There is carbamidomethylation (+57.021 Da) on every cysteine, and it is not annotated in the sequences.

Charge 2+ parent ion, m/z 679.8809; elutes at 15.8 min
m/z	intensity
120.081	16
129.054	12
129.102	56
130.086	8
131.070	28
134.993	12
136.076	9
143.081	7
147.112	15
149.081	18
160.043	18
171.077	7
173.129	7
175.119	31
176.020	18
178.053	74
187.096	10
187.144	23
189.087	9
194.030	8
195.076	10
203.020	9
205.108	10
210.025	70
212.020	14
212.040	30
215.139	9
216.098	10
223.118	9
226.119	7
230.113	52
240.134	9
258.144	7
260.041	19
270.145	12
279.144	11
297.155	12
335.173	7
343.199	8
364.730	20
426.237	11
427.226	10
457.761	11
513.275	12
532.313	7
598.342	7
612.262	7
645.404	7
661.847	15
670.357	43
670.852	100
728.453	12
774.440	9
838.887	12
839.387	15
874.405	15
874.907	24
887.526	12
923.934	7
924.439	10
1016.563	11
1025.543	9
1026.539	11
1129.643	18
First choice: TQLELELKQEK
Estimated confidence: good, 90%
Theoretical neutral mass: 1357.7453 Da
Precursor error: +1.4 ppm
Explained intensity: 19%
Order not fixed by the main ion series: T1-Q2, K8-E10
Peak assignments: 147.112: y1; 532.313: y4; 645.404: y5; 774.440: y6; 887.526: y7; 1016.563: y8; 1129.643: y9; 230.113: b2; 343.199: b3; 129.102: y1-H2O; 130.086: y1-NH3; 258.144: y2-H2O

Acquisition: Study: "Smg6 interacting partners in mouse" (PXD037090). Source organism: Mus musculus. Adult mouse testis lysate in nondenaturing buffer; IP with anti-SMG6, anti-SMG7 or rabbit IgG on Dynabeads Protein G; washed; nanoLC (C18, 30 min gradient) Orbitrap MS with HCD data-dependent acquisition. Proteolysis: trypsin. The spectra come from LTQ Orbitrap Elite, and fragmentation was by HCD.